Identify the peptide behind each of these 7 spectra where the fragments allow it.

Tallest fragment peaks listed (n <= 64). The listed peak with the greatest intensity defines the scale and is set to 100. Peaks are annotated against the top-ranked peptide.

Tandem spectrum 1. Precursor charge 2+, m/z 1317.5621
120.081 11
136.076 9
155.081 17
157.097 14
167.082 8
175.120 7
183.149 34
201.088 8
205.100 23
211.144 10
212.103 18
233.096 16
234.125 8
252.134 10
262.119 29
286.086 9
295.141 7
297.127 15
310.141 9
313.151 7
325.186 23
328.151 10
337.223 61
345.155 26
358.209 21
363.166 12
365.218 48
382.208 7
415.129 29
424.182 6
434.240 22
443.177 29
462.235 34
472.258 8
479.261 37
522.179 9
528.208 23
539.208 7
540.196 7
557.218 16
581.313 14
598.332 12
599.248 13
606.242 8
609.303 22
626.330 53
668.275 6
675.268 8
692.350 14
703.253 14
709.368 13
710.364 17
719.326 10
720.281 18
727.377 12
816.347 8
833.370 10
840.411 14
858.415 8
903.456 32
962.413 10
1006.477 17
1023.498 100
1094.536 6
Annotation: 297.127 (y2 +MF) | 1023.498 (y9) | 1094.536 (y10 +A) | 212.103 (b2 +NP) | 313.151 (b3 +T) | 557.218 (b5 +ED) | 720.281 (b6 +Y) | 833.370 (b7 +L) | 962.413 (b8 +E) | 1006.477 (y9-NH3) | 295.141 (b3-H2O) | 424.182 (b4-H2O) | 539.208 (b5-H2O) | 540.196 (b5-NH3) | 703.253 (b6-NH3) | 816.347 (b7-NH3) | 252.134 (internal-PGP) | 310.141 (internal-PTE-H2O) | 325.186 (internal-PIN) | 328.151 (internal-PTE) | 345.155 (internal-NFT-H2O) | 363.166 (internal-NFT) | 365.218 (internal-PGPI) | 382.208 (internal-GPIN) | 443.177 (internal-PTED) | 472.258 (internal-PINF) | 479.261 (internal-PGPIN) | 606.242 (internal-PTEDY) | 626.330 (internal-PGPINF) | 719.326 (internal-PTEDYL) | 120.081 (immonium F) | 136.076 (immonium Y)
Leading candidate: NPTEDYLEGMM[Oxidation]NEAPGPINFTMF - 50%; alternatively NPTEDYLEGM[Oxidation]MNEAPGPINFTMF - 40%
The site of the modification is ambiguous.
From protein: Myosin regulatory light chain sqh (LOC118274584, A0A2H1W6X1)

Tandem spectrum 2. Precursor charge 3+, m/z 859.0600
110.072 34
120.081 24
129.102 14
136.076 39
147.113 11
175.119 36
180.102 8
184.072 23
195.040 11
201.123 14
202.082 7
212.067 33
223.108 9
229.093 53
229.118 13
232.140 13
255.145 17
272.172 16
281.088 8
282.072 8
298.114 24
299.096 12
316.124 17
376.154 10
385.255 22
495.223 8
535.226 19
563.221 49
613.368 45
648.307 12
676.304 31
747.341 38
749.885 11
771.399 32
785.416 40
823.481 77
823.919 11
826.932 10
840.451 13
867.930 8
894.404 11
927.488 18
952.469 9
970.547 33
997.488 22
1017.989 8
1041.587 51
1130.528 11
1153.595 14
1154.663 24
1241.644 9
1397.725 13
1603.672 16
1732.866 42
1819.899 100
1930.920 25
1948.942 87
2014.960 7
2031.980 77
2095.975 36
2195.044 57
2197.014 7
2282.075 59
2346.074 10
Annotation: 175.119 (y1 +R) | 272.172 (y2 +P) | 385.255 (y3 +L) | 613.368 (y5 +VE) | 785.416 (y7 +GD) | 997.488 (y9 +PD) | 1153.595 (y10 +R) | 1397.725 (y12 +MI) | 749.885 (y13(2+) +T) | 1732.866 (y15 +SF) | 1819.899 (y16 +S) | 1948.942 (y17 +E) | 2095.975 (y18 +M[Oxidation]) | 2346.074 (y20 +SY) | 229.093 (b2 +NN) | 316.124 (b3 +S) | 255.145 (y2-NH3) | 1930.920 (y17-H2O) | 2031.980 (y18-CH4SO) | 2195.044 (y19-CH4SO) | 2282.075 (y20-CH4SO) | 212.067 (b2-NH3) | 298.114 (b3-H2O) | 299.096 (b3-NH3) | 184.072 (internal-NS-H2O) | 201.123 (internal-VE-CO) | 202.082 (internal-NS) | 229.118 (internal-VE) | 120.081 (immonium F) | 136.076 (immonium Y)
Leading candidate: NNSYM[Oxidation]ESSFTMIRPDGDVELPR picked at isotope +1 - 99%
PTMs: oxidation on M5
Chemical formula: C108H168N30O39S2
Calculated monoisotopic mass: 2573.1526 Da
Bonds covered: 15 of 21
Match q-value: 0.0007

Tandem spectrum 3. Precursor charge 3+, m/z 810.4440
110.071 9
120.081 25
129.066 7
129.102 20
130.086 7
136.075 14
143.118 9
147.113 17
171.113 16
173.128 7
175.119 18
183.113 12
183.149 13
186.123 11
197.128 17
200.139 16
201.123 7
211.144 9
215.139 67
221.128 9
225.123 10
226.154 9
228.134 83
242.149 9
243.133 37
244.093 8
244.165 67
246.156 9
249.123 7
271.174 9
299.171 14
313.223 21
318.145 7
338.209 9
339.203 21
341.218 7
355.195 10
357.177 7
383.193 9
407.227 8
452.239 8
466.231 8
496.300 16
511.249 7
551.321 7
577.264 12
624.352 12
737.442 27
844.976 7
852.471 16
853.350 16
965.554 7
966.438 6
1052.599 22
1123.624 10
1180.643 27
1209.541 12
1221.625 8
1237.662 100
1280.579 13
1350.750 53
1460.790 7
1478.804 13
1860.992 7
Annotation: 175.119 (y1 +R) | 246.156 (y2 +A) | 496.300 (y4 +HL) | 624.352 (y5 +Q) | 737.442 (y6 +L) | 852.471 (y7 +D) | 965.554 (y8 +I) | 1123.624 (y10 +AS) | 1180.643 (y11 +G) | 1237.662 (y12 +G) | 1350.750 (y13 +L) | 1478.804 (y14 +Q) | 844.976 (y16(2+) +PL) | 1860.992 (y18 +N[Deamidated]G) | 243.133 (b2 +EI) | 1460.790 (y14-H2O) | 225.123 (b2-H2O) | 338.209 (b3-H2O) | 551.321 (b5-H2O) | 215.139 (a2) | 129.066 (internal-GA) | 143.118 (internal-LG-CO) | 171.113 (internal-LG) | 173.128 (internal-SI-CO) | 183.113 (internal-SI-H2O) | 183.149 (internal-PL-CO) | 200.139 (internal-LN-CO) | 201.123 (internal-SI) | 211.144 (internal-PL) | 228.134 (internal-LN) | 242.149 (internal-LQ) | 299.171 (internal-QLG) | 339.203 (internal-PLQ) | 341.218 (internal-ILN) | 357.177 (internal-DLQ) | 383.193 (internal-N[Deamidated]GPL) | 110.071 (immonium H)
Leading candidate: EILNVN[Deamidated]GPLQLGGASIDLQHLAR - 90%
PTMs: deamidation on N6
Chemical formula: C106H177N31O34
Calculated monoisotopic mass: 2428.3074 Da
Precursor mass error: +1.1 ppm
Bonds covered: 15 of 22

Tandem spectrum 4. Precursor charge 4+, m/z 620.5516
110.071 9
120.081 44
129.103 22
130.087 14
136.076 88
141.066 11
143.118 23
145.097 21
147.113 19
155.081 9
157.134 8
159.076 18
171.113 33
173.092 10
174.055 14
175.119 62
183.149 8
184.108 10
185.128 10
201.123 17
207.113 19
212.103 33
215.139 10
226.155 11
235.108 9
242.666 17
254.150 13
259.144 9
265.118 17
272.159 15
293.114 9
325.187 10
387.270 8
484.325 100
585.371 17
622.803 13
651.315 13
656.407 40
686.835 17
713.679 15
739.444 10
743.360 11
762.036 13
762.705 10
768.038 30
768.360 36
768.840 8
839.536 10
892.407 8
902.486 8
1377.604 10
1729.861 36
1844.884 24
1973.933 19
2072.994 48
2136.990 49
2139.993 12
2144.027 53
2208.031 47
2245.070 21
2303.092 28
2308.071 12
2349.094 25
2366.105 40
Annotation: nothing assigned
Leading candidate: not identified

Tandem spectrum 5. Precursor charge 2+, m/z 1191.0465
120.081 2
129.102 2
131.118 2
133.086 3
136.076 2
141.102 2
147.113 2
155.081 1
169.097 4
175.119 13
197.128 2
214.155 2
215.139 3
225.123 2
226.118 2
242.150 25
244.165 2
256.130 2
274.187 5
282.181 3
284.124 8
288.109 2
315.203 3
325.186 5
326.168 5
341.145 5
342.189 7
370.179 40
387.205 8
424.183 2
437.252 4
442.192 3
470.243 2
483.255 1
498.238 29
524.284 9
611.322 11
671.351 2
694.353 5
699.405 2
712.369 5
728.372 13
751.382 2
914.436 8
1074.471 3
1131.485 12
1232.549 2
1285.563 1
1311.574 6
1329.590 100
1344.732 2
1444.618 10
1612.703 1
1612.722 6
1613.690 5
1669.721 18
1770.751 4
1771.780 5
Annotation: 175.119 (y1 +R) | 274.187 (y2 +V) | 437.252 (y3 +Y) | 524.284 (y4 +S) | 671.351 (y5 +F) | 728.372 (y6 +G) | 914.436 (y8 +GE) | 1074.471 (y9 +C[Carbamidomethyl]) | 1131.485 (y10 +G) | 1329.590 (y12 +PT) | 1444.618 (y13 +D) | 1612.703 (y15 +PA) | 1669.721 (y16 +G) | 370.179 (b3 +C[Pyro-carbamidomethyl]LL) | 498.238 (b4 +Q) | 611.322 (b5 +L) | 712.369 (b6 +T) | 1311.574 (y12-H2O) | 694.353 (b6-H2O) | 751.382 (b7-H2O) | 342.189 (a3) | 470.243 (a4) | 141.102 (internal-PA-CO) | 155.081 (internal-GP) | 169.097 (internal-PA) | 197.128 (internal-LT-H2O) | 214.155 (internal-LQ-CO) | 215.139 (internal-LT) | 226.118 (internal-GPA) | 242.150 (internal-LQ) | 256.130 (internal-TGP) | 284.124 (internal-PAD) | 341.145 (internal-GPAD) | 120.081 (immonium F) | 136.076 (immonium Y)
Leading candidate: C[Pyro-carbamidomethyl]LLQLTGPADPTGC[Carbamidomethyl]GEGFSYVR - 70%

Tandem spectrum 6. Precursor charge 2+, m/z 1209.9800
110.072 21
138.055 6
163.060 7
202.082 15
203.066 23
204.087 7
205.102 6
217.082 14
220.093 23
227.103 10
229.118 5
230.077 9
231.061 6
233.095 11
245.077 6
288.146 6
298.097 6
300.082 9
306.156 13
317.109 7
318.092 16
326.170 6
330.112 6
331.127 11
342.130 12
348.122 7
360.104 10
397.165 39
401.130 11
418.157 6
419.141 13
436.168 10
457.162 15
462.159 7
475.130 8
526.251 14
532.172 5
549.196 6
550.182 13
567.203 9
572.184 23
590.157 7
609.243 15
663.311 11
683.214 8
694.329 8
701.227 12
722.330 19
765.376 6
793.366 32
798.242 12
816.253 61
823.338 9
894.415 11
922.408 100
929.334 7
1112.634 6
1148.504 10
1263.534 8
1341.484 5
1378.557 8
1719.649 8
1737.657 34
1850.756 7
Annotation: 220.093 (y2 +NS) | 436.168 (y4 +TD) | 567.203 (y5 +M) | 397.165 (b3 +VC[Carbamidomethyl]H) | 609.243 (b5 +PD) | 722.330 (b6 +L) | 793.366 (b7 +A) | 922.408 (b8 +E) | 1148.504 (b10 +PE) | 1263.534 (b11 +D) | 1378.557 (b12 +D) | 1737.657 (b15 +DED) | 1850.756 (b16 +I) | 202.082 (y2-H2O) | 203.066 (y2-NH3) | 317.109 (y3-H2O) | 318.092 (y3-NH3) | 418.157 (y4-H2O) | 419.141 (y4-NH3) | 549.196 (y5-H2O) | 550.182 (y5-NH3) | 1719.649 (b15-H2O) | 765.376 (a7) | 894.415 (a8) | 205.102 (internal-MT-CO) | 217.082 (internal-TD) | 227.103 (internal-EP) | 229.118 (internal-DL) | 230.077 (internal-DN) | 231.061 (internal-DD) | 233.095 (internal-MT) | 245.077 (internal-ED) | 298.097 (internal-C[Carbamidomethyl]H) | 326.170 (internal-PDL) | 330.112 (internal-MTD-H2O) | 331.127 (internal-TDN) | 342.130 (internal-PED) | 348.122 (internal-MTD) | 360.104 (internal-EDD) | 475.130 (internal-EDDD) | 526.251 (internal-PDLAE) | 572.184 (internal-PEDDD) | 701.227 (internal-PEDDDE) | 110.072 (immonium H)
Leading candidate: VC[Carbamidomethyl]HPDLAEPEDDDEDIMTDNS picked at isotope +2 - 99%
PTMs: carbamidomethylation on C2
Chemical formula: C96H145N25O44S2
Calculated monoisotopic mass: 2415.9319 Da
Bonds covered: 12 of 20
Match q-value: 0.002
From protein: Gastrula zinc finger protein XlCGF17.1 (LOC118280325, A0A2H1V4N7)

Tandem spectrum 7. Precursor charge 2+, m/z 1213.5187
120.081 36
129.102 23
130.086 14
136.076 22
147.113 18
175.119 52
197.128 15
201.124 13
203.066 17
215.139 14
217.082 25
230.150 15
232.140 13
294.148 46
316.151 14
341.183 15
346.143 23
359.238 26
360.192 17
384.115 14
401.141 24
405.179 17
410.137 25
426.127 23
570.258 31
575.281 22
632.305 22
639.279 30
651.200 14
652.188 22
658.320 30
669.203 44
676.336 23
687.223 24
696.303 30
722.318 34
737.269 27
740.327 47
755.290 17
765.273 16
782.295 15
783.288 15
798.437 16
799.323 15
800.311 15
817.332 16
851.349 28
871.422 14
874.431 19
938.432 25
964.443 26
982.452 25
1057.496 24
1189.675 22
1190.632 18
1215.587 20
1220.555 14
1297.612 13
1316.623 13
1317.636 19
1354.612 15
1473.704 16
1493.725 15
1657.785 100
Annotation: 147.113 (y1 +K) | 294.148 (y2 +M[Oxidation]) | 570.258 (y4 +FE) | 203.066 (b2 +SD) | 817.332 (b8) | 129.102 (y1-H2O) | 130.086 (y1-NH3) | 230.150 (y2-CH4SO) | 405.179 (y3-H2O) | 639.279 (y5-H3PO4) | 740.327 (y6-H3PO4) | 982.452 (y8-H3PO4) | 687.223 (b7-NH3) | 799.323 (b8-H2O) | 800.311 (b8-NH3) | 316.151 (internal-DSI) | 401.141 (internal-DNGN) | 120.081 (immonium F)
Leading candidate: SDNGNDTLLTDSILETS[Phospho]FEM[Oxidation]K - 85%
PTMs: phosphorylation on S17 and oxidation on M20
Chemical formula: C97H157N24O44PS
Calculated monoisotopic mass: 2425.0244 Da
Precursor mass error: -0.6 ppm
Bonds covered: 5 of 20
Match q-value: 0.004

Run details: The study's record names Spodoptera frugiperda and Trichoplusia ni. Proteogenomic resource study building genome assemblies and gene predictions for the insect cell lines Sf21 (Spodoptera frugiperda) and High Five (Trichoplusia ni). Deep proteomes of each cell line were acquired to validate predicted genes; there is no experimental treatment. The digest was prepared with trypsin. Multiply charged fragments may be listed at their singly charged m/z, since the data were charge-deconvoluted.